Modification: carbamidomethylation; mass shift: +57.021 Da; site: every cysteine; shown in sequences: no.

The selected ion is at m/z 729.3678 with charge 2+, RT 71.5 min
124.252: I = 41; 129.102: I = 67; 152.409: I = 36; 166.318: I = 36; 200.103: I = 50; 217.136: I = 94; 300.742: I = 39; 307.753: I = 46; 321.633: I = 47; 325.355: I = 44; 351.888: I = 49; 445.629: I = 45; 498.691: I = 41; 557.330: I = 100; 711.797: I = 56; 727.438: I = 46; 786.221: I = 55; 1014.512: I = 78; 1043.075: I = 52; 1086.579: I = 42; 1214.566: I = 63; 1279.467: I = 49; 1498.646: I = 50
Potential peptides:
1. IMAQDGDGLPVDVK | tentative
Fragment annotation:
129.102  y1-H2O
217.136  a2
557.330  y5
727.438  y7
1014.512  y10

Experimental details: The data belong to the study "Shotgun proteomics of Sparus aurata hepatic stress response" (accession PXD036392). Origin (species): Sparus aurata. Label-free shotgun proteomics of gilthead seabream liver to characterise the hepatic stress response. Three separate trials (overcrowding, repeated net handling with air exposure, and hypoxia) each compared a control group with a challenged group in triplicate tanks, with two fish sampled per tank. Conditions of this sample: material: liver; trial: net handling; time: 45 days. For digestion, trypsin was used. Analysis was carried out on Q Exactive.